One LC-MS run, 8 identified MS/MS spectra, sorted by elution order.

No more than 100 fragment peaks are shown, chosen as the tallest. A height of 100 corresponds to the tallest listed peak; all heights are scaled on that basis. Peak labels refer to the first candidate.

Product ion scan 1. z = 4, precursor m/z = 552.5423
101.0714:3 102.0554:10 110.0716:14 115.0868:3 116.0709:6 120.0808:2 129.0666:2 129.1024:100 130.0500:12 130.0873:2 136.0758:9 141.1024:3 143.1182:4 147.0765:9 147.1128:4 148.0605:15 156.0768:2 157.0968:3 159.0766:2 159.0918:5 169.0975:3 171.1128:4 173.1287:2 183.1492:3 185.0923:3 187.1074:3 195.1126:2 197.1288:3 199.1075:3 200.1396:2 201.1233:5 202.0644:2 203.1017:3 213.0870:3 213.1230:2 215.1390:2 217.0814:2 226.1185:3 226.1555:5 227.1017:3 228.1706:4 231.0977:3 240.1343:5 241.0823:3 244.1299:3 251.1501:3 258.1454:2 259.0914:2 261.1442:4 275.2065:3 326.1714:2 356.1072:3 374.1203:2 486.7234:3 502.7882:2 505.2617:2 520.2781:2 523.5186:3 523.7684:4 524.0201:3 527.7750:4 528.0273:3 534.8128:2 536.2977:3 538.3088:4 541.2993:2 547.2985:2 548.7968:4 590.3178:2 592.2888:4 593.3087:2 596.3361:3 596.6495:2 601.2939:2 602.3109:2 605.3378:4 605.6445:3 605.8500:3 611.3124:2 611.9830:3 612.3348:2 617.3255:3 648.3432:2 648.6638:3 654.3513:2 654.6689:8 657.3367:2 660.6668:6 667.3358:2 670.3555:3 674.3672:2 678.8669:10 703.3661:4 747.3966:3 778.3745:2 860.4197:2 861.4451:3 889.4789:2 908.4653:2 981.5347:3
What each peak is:
mz,ion
148.0605,y1
261.1442,y2
667.3358,y5
678.8669,y11²⁺
747.3966,y12²⁺
536.2977,y13³⁺
861.4451,y14²⁺
660.6668,y16³⁺
703.3661,y17³⁺
527.7750,y17⁴⁺
228.1706,b2
130.0500,y1-H2O
670.3555,y11-NH3²⁺
356.1072,int(EED-H2O)
374.1203,int(EED)
505.2617,int(HPRN)
520.2781,int(YDKI)
601.2939,int(PPKYD)
102.0554,immonium E
110.0716,immonium H
136.0758,immonium Y
528.0273,y17⁴⁺+i
Assignment: VKEEDIHPRNPPKYDKIE, probability 99%

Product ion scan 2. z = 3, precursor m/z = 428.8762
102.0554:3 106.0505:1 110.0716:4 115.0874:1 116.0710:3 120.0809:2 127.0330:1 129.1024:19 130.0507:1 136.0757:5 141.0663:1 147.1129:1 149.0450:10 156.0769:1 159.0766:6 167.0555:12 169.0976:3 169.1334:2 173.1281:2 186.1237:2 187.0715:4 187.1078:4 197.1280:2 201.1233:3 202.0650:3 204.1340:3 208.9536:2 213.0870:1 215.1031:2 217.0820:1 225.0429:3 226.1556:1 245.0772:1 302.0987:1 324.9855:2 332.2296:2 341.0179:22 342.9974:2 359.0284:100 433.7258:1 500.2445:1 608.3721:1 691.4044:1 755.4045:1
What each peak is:
mz,ion
147.1129,y1
204.1340,y2
332.2296,y3
608.3721,y5
755.4045,y6
500.2445,y8²⁺
215.1031,b2
129.1024,y1-H2O
186.1237,y2-H2O
433.7258,y7-H2O²⁺
187.1078,a2
102.0554,immonium E
136.0757,immonium Y
Assignment: VDADEM[+15.9949]YLKGK, probability 90%

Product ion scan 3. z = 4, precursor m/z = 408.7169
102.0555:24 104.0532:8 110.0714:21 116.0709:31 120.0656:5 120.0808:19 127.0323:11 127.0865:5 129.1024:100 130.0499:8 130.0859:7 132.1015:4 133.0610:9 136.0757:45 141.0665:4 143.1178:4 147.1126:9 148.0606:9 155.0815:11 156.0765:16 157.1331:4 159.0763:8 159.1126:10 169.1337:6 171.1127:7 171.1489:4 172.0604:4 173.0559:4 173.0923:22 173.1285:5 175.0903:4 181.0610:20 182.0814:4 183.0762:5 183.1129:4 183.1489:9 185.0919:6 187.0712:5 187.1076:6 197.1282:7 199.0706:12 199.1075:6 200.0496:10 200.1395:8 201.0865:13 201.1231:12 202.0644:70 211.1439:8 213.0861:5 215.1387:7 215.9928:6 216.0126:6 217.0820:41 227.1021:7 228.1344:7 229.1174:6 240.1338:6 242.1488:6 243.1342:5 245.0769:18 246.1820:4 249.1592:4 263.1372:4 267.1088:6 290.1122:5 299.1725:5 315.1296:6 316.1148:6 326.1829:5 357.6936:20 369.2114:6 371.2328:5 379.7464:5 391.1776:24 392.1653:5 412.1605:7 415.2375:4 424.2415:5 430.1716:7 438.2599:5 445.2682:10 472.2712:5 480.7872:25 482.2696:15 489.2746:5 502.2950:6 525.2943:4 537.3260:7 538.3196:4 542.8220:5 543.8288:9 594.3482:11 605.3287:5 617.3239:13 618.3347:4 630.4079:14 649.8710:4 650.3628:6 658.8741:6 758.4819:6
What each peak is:
mz,ion
132.1015,y1
758.4819,y7
379.7464,y7²⁺
445.2682,y8²⁺
480.7872,y9²⁺
537.3260,y10²⁺
594.3482,y11²⁺
658.8741,y12²⁺
245.0769,b2
316.1148,b3
242.1488,y2-H2O
243.1342,y2-NH3
371.2328,y3-NH3
472.2712,y9-NH3²⁺
649.8710,y12-H2O²⁺
650.3628,y12-NH3²⁺
217.0820,a2
102.0555,immonium E
104.0532,immonium M
Assignment: DEAENLAMKGGKKQL, probability 99%

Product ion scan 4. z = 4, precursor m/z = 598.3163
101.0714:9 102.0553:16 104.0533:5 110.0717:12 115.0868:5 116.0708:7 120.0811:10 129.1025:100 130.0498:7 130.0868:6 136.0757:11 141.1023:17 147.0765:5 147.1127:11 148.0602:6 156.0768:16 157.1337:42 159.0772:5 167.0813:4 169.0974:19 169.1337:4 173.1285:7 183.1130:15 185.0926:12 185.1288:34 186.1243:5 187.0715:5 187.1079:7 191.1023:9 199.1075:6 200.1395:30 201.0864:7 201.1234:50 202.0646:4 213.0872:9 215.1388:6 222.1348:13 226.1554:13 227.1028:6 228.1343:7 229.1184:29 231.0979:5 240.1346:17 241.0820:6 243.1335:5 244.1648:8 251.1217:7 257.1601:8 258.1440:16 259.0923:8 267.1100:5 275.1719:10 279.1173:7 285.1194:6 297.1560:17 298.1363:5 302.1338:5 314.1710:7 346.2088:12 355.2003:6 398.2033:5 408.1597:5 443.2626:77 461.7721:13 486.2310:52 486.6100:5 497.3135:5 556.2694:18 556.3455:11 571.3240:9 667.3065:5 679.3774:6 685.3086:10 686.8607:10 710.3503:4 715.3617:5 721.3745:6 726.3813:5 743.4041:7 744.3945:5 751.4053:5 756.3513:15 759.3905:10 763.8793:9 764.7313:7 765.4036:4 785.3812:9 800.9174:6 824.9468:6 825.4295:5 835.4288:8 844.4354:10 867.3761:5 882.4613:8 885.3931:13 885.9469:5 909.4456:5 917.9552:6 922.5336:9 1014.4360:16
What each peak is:
mz,ion
147.1127,y1
275.1719,y2
346.2088,y3
443.2626,y4
222.1348,y4²⁺
556.3455,y5
721.3745,y19³⁺
229.1184,b2
686.8607,b12²⁺
743.4041,b13²⁺
800.9174,b14²⁺
844.4354,b15²⁺
917.9552,b16²⁺
129.1025,y1-H2O
130.0868,y1-NH3
257.1601,y2-H2O
258.1440,y2-NH3
835.4288,b15-H2O²⁺
909.4456,b16-NH3²⁺
201.1234,a2
297.1560,int(PAQ)
314.1710,int(EAI)
101.0714,immonium Q
102.0553,immonium E
104.0533,immonium M
Assignment: VEMEKKLEKGEAIDSM[+15.9949]IPAQK, probability 99%

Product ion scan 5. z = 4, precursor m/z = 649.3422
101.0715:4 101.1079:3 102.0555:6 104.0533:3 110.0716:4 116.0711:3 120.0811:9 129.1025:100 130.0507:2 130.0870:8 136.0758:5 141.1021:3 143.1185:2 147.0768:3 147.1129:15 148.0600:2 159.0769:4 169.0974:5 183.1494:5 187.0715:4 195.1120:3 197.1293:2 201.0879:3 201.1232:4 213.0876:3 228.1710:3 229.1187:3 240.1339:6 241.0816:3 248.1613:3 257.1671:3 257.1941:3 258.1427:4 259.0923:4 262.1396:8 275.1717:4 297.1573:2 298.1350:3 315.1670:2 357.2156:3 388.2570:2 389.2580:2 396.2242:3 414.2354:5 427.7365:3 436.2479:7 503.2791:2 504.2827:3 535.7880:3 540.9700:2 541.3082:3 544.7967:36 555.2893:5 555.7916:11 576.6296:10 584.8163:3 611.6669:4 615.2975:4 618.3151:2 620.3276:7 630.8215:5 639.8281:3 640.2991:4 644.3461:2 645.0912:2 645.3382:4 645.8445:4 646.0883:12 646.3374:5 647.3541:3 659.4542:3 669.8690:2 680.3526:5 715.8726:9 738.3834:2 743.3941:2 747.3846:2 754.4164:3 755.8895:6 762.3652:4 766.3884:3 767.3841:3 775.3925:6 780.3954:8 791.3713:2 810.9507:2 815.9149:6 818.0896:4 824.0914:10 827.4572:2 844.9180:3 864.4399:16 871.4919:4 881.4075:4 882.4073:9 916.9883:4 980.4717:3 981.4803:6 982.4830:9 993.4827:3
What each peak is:
mz,ion
147.1129,y1
248.1613,y2
659.4542,y6
754.4164,y13²⁺
503.2791,y13³⁺
810.9507,y14²⁺
540.9700,y14³⁺
916.9883,y16²⁺
611.6669,y16³⁺
228.1710,b2
357.2156,b3
615.2975,b5
762.3652,b6
129.1025,y1-H2O
130.0870,y1-NH3
116.0711,y2-NH3²⁺
101.1079,a1
645.0912,precursor-NH3⁴⁺
102.0555,immonium E
104.0533,immonium M
110.0716,immonium H
120.0811,immonium F
541.3082,y14³⁺+i
645.3382,precursor-NH3⁴⁺+i
Assignment: KVEEEFPDLSKHNNHMAKVLTK, probability 90%

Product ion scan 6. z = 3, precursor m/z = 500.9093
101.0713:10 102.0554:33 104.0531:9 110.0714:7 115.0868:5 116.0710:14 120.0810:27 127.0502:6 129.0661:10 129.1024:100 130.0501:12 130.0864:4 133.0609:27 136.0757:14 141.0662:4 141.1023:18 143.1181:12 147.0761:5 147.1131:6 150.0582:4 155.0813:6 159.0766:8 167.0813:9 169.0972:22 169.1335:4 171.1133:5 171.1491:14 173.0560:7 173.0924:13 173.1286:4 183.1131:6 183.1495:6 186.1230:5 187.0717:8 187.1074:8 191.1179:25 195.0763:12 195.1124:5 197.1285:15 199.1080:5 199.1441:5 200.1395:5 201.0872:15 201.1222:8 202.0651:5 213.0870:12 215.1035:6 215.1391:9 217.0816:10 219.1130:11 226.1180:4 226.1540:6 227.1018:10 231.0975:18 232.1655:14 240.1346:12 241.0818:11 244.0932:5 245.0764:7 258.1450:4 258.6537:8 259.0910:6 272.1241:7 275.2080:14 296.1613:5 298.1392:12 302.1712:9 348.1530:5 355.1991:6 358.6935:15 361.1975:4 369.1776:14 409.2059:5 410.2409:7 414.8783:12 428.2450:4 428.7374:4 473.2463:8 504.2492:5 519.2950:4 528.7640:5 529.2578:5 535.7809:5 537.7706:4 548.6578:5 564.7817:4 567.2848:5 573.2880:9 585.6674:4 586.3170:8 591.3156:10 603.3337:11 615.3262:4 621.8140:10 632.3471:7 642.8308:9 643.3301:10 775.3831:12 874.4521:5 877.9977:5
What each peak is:
mz,ion
133.0609,y1
603.3337,y4
302.1712,y4²⁺
775.3831,y6
874.4521,y7
473.2463,y8²⁺
537.7706,y9²⁺
573.2880,y10²⁺
621.8140,y11²⁺
414.8783,y11³⁺
259.0910,b2
528.7640,y9-H2O²⁺
529.2578,y9-NH3²⁺
241.0818,b2-H2O
102.0554,a1
231.0975,a2
Assignment: EEPAEAVGDWRKN, probability 99%

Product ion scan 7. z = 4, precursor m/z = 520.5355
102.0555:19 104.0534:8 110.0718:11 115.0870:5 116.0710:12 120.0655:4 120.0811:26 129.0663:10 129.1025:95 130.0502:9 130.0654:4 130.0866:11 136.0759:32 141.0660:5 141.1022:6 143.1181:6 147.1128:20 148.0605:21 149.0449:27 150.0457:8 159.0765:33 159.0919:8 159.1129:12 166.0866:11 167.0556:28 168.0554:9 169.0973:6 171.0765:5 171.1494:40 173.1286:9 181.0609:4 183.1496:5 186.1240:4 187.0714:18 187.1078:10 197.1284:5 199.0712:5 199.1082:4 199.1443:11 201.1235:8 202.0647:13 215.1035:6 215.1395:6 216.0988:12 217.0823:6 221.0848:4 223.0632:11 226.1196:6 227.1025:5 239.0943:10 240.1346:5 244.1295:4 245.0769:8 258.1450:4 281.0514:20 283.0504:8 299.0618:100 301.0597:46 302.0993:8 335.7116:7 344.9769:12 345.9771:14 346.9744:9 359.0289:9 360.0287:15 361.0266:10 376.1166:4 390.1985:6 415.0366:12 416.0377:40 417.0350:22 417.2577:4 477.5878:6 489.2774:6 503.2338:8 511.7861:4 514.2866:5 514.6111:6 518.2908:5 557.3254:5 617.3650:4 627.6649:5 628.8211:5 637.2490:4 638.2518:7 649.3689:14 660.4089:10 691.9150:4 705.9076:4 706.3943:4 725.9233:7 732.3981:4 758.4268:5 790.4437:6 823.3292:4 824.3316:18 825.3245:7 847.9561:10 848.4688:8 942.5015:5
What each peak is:
mz,ion
390.1985,y4
518.2908,y5
617.3650,y6
660.4089,y12²⁺
725.9233,y13²⁺
790.4437,y14²⁺
847.9561,y15²⁺
627.6649,y17³⁺
199.1443,b2
171.1494,a2
102.0555,immonium E
104.0534,immonium M
136.0759,immonium Y
Assignment: VVDADEMYLKGKLVKKEGG, probability 90%

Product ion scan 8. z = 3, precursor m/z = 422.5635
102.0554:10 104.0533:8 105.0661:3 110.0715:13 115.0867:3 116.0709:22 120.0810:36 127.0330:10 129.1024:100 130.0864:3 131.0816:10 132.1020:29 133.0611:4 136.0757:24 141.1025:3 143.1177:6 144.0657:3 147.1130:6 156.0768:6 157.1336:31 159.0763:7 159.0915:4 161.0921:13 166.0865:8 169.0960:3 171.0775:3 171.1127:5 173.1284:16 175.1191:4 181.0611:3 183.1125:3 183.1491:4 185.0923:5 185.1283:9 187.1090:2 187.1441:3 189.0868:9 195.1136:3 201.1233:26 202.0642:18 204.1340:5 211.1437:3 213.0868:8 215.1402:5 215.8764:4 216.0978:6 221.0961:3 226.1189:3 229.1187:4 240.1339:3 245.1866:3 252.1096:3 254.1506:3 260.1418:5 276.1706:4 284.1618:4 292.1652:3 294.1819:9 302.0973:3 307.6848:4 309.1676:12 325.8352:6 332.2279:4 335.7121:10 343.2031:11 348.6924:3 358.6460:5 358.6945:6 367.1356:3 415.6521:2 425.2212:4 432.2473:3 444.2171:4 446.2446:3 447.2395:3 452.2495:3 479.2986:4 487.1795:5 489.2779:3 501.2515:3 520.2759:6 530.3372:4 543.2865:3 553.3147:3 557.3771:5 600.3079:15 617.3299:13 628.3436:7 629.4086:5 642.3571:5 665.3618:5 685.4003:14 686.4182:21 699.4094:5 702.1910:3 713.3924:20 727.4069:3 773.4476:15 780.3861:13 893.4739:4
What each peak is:
mz,ion
147.1130,y1
204.1340,y2
332.2279,y3
479.2986,y4
665.3618,y6
780.3861,y7
893.4739,y8
447.2395,y8²⁺
185.1283,b2
129.1024,y1-H2O
130.0864,y1-NH3
187.1090,y2-NH3
157.1336,a2
102.0554,immonium E
120.0810,immonium F
Assignment: ALTSLDGEFKGK, probability 99%

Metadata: The sample is from Siniperca chuatsi. Conditions of this sample: material: fermented fish (Chouguiyu); treatment: spontaneous fermentation; time: 8 days fermentation; extract: peptide extract (0.01 M HCl, ethanol deproteinised). No protease step here; the peptides were measured undigested. Run on Q Exactive HF, fragmented with HCD.